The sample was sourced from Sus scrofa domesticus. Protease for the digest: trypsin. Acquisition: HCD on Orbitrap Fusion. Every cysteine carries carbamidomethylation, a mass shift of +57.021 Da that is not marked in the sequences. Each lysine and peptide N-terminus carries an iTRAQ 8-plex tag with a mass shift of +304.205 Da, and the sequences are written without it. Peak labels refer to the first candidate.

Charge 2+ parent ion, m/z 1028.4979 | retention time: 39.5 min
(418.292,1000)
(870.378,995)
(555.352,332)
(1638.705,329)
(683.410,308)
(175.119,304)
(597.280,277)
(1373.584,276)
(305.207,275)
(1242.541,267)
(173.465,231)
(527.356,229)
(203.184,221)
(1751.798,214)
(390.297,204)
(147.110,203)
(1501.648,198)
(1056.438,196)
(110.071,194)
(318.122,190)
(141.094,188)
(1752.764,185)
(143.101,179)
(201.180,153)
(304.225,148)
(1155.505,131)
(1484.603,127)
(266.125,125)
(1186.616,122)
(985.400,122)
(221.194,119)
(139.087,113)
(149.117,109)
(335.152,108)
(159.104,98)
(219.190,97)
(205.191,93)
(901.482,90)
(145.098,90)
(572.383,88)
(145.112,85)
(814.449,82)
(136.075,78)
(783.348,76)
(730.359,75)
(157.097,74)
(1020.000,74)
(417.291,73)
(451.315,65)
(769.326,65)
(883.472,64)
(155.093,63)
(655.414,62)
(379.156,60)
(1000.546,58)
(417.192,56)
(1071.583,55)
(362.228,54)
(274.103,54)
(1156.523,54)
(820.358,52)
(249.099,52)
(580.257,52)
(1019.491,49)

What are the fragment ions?
immonium H	110.071
immonium Y	136.075
y1	175.119
int HQ	266.125
int ADS	274.103
y2-NH3	318.122
y2	335.152
a1	390.297
y3-NH3	417.192
b1	418.292
a2	527.356
b2	555.352
y4-NH3	580.257
y4	597.280
a3	655.414
b3	683.410
b11 2+	730.359
y6	783.348
b4	814.449
y7	870.378
b5-H2O	883.472
b5	901.482
y8	985.400
b6	1000.546
parent-H2O 2+	1019.491
parent-NH3 2+	1020.000
y9	1056.438
b7	1071.583
y10	1155.505
b8	1186.616
y11	1242.541
y12	1373.584
y13-NH3	1484.603
y13	1501.648
y14	1638.705

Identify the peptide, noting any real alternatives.
1. LHQMSVADSGEYVCR (almost certain)